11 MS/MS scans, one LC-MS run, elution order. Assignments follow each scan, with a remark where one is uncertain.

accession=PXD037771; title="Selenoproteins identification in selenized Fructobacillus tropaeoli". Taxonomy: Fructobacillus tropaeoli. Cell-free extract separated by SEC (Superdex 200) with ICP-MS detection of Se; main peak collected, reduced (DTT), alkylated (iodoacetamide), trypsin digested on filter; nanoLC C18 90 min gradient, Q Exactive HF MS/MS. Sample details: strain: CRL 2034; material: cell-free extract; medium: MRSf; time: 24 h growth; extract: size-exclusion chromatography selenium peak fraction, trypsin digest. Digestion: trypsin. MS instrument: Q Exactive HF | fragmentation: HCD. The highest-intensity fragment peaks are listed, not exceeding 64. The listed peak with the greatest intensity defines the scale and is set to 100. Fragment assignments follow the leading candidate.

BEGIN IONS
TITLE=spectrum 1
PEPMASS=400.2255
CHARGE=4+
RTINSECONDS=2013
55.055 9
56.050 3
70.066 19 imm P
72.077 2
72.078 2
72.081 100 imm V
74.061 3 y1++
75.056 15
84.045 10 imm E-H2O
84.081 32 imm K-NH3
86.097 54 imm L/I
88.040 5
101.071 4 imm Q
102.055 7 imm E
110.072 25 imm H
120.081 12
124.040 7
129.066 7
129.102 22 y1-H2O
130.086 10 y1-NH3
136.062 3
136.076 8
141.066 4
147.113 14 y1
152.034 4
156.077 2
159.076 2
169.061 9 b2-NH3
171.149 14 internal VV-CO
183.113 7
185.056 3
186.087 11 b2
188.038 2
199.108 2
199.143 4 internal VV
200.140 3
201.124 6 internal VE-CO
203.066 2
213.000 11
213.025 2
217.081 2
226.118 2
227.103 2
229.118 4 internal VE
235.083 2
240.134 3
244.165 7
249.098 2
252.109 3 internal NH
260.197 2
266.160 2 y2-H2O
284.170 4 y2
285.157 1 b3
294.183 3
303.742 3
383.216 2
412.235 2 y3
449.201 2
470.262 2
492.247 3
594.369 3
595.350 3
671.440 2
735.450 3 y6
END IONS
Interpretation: GQVVEVNHPLIQHK
Est. probability: 0.90
Alternative assignments: -
Chemical formula: C71H116N22O20 | Calculated mass: 1596.8736 Da | Backbone bonds with an ion: 6 of 13

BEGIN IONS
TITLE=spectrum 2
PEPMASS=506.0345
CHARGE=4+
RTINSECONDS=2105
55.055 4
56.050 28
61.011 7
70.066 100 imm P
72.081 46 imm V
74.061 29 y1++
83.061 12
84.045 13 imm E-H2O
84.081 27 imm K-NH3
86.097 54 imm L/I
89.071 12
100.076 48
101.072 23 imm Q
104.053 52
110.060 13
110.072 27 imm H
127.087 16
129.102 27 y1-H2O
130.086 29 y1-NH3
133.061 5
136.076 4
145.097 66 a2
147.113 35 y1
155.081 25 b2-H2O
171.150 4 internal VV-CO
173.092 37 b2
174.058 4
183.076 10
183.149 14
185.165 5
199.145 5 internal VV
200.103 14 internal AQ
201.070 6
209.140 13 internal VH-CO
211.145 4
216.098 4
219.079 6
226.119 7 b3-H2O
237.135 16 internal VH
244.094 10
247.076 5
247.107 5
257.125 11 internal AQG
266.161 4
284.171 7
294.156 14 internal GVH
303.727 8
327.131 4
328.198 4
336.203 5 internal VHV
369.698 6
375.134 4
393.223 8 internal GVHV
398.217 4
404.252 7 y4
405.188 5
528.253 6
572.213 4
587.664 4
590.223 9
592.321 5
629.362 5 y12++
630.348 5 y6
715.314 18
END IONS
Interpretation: ATAQGVHVVITTGRPETGVK
Est. probability: 0.90
Alternative assignments: -
Chemical formula: C87H149N27O28 | Calculated mass: 2020.1065 Da | Backbone bonds with an ion: 5 of 19

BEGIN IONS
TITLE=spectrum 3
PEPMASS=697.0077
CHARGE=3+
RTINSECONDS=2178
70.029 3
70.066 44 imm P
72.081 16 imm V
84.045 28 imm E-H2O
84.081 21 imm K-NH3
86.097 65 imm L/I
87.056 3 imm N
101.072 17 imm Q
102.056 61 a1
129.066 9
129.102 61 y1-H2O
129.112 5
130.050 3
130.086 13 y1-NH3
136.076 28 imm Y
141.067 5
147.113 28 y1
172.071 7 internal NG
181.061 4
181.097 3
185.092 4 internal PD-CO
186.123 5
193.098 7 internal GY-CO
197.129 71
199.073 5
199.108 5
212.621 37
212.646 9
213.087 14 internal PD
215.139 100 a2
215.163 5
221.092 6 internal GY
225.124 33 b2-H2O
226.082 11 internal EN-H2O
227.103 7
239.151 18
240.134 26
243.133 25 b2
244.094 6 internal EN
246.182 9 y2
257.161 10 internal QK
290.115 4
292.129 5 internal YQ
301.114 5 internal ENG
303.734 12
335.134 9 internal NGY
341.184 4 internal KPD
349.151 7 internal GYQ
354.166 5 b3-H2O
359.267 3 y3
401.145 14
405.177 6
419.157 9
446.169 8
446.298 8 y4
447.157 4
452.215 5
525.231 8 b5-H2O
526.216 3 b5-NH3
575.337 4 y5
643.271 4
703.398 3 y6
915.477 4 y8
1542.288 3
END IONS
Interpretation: ELENGYQKPDPDQESLVK
Est. probability: 0.90
Alternative assignments: -
Chemical formula: C90H141N23O34 | Calculated mass: 2088.0011 Da | Backbone bonds with an ion: 8 of 17

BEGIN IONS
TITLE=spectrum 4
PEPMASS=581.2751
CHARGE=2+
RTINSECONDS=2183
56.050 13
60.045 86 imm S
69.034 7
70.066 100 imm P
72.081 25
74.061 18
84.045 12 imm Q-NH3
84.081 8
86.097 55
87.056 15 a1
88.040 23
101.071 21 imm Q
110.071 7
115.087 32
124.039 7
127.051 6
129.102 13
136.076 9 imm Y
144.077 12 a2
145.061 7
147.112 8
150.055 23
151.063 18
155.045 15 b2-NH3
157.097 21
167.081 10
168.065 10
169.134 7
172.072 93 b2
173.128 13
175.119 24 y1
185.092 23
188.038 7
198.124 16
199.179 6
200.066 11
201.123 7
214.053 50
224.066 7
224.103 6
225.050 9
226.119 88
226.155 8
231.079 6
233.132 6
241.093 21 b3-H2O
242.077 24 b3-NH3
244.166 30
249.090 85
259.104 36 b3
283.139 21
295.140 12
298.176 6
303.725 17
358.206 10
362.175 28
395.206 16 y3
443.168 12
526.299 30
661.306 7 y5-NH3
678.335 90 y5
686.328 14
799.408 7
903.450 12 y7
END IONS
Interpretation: NGSPQPWGYR
Est. probability: 0.99
Alternative assignments: -
Chemical formula: C52H72N16O15 | Calculated mass: 1160.5363 Da | Backbone bonds with an ion: 5 of 9

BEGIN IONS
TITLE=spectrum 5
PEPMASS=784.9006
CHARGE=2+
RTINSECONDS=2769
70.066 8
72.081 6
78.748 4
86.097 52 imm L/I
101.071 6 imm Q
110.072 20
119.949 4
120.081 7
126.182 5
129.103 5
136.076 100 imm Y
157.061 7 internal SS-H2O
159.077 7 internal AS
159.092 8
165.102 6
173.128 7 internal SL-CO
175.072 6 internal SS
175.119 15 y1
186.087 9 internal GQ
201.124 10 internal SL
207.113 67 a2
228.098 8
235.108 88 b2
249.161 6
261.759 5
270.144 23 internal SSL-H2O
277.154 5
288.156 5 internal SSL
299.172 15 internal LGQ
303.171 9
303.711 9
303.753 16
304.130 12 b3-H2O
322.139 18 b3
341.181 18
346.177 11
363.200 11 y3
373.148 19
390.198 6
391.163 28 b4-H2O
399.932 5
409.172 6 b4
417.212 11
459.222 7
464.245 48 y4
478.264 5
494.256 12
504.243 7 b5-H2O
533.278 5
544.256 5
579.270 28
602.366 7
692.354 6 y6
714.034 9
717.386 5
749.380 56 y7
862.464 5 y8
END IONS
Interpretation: YASSLGQIGIDTSTR
Est. probability: 0.99
Alternative assignments: -
Chemical formula: C66H109N19O25 | Calculated mass: 1567.7842 Da | Backbone bonds with an ion: 9 of 14

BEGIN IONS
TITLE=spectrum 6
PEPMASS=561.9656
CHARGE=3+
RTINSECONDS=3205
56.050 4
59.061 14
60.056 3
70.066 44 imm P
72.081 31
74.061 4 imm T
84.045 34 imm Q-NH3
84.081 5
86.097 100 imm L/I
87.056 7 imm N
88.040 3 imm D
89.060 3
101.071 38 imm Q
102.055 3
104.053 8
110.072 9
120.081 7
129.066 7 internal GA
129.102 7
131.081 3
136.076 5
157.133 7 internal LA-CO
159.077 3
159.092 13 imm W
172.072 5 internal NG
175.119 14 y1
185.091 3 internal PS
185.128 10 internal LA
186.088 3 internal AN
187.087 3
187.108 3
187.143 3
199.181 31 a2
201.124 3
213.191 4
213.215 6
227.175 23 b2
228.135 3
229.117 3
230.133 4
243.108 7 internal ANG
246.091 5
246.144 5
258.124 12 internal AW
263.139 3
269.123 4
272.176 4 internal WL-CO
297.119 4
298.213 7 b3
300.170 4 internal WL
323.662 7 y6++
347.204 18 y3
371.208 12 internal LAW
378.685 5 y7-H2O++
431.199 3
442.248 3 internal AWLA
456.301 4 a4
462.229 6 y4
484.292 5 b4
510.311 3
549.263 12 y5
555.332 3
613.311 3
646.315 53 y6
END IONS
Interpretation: ILAWLANGAQPSDTAR
Est. probability: 0.99
Alternative assignments: -
Chemical formula: C74H118N22O23 | Calculated mass: 1682.8740 Da | Backbone bonds with an ion: 8 of 15

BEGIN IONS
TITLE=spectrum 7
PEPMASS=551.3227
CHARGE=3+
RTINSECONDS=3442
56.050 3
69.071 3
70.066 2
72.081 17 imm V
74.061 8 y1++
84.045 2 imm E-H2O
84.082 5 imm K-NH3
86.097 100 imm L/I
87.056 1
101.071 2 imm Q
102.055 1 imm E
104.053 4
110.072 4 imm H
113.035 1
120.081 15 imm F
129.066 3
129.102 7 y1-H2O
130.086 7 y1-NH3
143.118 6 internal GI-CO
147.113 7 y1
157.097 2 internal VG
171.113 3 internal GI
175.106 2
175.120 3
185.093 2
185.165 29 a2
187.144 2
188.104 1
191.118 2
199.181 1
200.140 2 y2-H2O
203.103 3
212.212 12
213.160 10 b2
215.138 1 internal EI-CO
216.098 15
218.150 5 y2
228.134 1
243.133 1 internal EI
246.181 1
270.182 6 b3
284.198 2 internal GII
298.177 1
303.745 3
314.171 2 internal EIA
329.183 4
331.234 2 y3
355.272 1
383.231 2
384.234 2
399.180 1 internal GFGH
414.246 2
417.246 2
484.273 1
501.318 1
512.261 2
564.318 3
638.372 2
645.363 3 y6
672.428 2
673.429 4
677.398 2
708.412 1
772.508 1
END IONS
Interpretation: IVGIIGFGHIGQEIAK
Est. probability: 0.90
Alternative assignments: -
Chemical formula: C77H126N20O20 | Calculated mass: 1650.9457 Da | Backbone bonds with an ion: 6 of 15

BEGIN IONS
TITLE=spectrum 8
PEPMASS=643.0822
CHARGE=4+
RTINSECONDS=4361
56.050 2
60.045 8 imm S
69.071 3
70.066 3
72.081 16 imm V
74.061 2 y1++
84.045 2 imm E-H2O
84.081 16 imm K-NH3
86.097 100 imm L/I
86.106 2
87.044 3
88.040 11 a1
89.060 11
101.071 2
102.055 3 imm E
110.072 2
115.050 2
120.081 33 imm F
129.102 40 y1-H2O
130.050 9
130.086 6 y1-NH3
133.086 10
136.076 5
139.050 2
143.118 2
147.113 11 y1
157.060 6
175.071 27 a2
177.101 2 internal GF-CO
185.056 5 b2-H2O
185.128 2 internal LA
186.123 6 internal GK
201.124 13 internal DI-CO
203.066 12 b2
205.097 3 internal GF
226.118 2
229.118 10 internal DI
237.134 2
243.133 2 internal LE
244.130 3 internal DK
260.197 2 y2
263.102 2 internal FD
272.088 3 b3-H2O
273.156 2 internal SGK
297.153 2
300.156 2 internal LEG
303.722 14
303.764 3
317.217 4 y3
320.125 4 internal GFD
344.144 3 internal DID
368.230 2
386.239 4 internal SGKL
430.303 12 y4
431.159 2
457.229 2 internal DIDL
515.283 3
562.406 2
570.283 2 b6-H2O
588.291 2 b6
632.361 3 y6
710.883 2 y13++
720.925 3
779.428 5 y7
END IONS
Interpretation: DSSGKLEGFDIDLADKVFSDLGIK
Est. probability: 0.90
Alternative assignments: -
Chemical formula: C114H181N27O40 | Calculated mass: 2568.2959 Da | Backbone bonds with an ion: 9 of 23

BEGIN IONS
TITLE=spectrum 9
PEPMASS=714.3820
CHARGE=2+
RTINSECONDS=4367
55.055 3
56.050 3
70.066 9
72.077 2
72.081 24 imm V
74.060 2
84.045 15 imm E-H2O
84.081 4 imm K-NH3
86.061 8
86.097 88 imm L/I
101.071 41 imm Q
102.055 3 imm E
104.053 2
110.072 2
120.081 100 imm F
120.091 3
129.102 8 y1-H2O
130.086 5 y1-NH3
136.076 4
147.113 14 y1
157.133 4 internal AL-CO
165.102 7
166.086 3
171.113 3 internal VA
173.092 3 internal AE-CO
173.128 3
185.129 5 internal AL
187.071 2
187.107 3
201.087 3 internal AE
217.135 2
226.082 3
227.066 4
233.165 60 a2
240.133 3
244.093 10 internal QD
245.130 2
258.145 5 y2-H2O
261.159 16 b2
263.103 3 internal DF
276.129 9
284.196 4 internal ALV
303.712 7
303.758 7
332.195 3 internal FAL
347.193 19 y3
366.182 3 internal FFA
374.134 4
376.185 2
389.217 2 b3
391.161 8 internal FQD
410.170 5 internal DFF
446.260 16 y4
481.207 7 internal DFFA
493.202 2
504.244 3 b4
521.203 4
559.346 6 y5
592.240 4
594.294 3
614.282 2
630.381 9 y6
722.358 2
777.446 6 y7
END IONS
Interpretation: LFQDFFALVAEK
Est. probability: 0.99
Alternative assignments: -
Chemical formula: C70H102N14O18 | Calculated mass: 1426.7497 Da | Backbone bonds with an ion: 9 of 11

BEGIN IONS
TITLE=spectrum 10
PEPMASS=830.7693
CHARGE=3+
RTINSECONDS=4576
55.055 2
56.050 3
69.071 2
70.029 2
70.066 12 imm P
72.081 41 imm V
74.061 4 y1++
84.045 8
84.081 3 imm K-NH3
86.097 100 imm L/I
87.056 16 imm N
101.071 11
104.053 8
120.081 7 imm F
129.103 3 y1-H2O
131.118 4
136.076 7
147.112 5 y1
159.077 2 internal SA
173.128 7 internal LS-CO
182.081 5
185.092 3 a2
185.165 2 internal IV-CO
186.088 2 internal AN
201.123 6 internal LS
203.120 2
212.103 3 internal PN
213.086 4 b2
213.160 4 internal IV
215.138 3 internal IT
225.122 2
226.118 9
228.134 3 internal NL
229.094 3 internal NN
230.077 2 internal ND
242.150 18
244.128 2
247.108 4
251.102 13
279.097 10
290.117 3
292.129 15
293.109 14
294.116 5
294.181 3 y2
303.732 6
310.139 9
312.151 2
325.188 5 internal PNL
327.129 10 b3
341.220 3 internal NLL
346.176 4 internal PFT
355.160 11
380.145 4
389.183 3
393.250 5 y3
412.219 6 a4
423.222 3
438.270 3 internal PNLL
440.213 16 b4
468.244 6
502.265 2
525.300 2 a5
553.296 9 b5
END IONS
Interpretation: DPNLLSAANNNDITVSPFTIVFK
Est. probability: 0.90
Alternative assignments: -
Chemical formula: C112H176N28O36 | Calculated mass: 2489.2802 Da | Backbone bonds with an ion: 7 of 22

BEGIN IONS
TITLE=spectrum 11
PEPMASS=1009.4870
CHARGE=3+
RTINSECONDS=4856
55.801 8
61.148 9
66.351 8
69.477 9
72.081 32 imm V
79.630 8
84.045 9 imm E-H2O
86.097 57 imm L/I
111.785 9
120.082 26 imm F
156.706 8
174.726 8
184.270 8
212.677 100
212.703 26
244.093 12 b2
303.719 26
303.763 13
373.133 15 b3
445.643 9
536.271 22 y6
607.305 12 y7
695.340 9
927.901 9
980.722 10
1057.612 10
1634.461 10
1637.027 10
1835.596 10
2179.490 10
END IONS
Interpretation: DQELTVEEATEDSFAGVDIVLASAGGSTSK
Est. probability: 0.60
Alternative assignments: something unlisted [0.40]